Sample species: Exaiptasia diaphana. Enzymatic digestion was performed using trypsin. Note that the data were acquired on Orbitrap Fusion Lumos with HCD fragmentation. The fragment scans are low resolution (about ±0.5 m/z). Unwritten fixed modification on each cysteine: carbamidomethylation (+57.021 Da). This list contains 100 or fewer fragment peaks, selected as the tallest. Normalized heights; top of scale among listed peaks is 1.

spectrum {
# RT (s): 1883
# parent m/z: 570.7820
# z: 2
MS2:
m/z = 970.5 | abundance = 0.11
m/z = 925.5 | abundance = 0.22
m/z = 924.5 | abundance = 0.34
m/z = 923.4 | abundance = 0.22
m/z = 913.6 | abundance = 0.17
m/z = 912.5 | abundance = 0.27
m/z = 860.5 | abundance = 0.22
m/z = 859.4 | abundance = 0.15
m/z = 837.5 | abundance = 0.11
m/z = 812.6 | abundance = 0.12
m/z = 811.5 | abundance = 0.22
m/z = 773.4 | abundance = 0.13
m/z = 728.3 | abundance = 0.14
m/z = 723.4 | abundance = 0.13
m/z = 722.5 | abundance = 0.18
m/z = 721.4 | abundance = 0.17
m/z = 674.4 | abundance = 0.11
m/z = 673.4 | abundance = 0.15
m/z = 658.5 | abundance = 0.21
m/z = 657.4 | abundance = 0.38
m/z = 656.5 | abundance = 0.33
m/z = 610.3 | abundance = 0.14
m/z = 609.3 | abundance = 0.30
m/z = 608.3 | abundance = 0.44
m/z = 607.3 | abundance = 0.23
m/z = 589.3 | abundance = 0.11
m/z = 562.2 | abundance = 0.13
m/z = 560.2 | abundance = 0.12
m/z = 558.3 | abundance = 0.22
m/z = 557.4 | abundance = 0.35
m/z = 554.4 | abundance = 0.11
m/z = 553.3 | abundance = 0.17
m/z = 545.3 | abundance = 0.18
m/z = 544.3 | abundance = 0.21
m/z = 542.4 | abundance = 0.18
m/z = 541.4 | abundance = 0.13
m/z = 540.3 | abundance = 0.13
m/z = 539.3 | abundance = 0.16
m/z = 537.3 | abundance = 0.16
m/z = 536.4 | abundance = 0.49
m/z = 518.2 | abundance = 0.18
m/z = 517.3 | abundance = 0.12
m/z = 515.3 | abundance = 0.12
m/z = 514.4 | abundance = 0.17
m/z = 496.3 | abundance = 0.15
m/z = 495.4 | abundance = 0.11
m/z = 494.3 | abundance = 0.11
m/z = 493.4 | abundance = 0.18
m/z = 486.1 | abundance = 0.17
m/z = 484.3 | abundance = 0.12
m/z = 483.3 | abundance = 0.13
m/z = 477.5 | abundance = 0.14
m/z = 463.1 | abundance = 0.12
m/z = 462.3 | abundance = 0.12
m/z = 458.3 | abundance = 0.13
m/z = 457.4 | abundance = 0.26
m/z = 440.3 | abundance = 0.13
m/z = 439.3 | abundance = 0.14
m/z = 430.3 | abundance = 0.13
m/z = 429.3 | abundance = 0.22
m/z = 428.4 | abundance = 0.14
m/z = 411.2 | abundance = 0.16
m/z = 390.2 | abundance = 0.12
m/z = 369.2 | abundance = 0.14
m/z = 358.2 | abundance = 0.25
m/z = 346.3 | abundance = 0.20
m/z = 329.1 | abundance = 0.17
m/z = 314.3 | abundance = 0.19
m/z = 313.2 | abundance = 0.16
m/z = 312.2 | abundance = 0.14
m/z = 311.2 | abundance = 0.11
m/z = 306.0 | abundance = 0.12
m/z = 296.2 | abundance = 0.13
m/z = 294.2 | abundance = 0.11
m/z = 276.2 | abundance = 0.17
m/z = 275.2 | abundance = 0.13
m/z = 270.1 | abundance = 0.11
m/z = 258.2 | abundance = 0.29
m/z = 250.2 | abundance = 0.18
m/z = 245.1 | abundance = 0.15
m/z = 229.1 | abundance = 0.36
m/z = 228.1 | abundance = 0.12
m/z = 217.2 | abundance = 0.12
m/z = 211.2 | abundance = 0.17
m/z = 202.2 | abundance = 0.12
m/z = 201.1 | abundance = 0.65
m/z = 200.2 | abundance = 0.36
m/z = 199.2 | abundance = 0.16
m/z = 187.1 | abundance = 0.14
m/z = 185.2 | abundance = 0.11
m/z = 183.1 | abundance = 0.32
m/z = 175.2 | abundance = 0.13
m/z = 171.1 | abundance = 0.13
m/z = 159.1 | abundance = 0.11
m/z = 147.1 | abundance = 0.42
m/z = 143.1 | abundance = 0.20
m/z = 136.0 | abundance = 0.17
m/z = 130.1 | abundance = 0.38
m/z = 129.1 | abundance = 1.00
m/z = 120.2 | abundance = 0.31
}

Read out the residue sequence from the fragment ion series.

The precursor ion at m/z 570.7820 carries charge 2+, so its neutral mass is 1139.549 Da.

y-ion ladder, read starting at the C-terminus, from H2O plus a proton (19.018):
y1 147.1: +128.1 = K/Q
y2 276.2: +129.1 = E
y3 439.3: +163.1 = Y
y4 536.4: +97.1 = P
y5 607.3: +70.9 = A
y7 811.5: +204.2 = possibly F + G, or G + M(+15.99)
y8 912.5: +101.0 = T
From the last y ion up to MH+: 228.1 = possibly D + L/I, or E + V, or M + P, or N + N

From these steps alone: <gap 228.1>T<gap 204.2>APYE(K/Q).

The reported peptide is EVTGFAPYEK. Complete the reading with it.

EV accounts for the 228.1 gap (calc. 228.111).
GF accounts for the 204.2 gap (calc. 204.090).
Whole peptide: calculated 1139.550 Da, measured 1139.549.

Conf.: 99%
Peak identities: 120.2 (F immonium), 129.1 (y1-H2O), 136.0 (Y immonium), 147.1 (y1), 201.1 (a2), 211.2 (b2-H2O), 229.1 (b2), 258.2 (y2-H2O), 276.2 (y2), 312.2 (b3-H2O), 369.2 (b4-H2O), 439.3 (y3), 536.4 (y4), 537.3 (y4 M+1), 589.3 (y5-H2O), 607.3 (y5), 811.5 (y7), 812.6 (y7 M+1), 912.5 (y8), 913.6 (y8 M+1)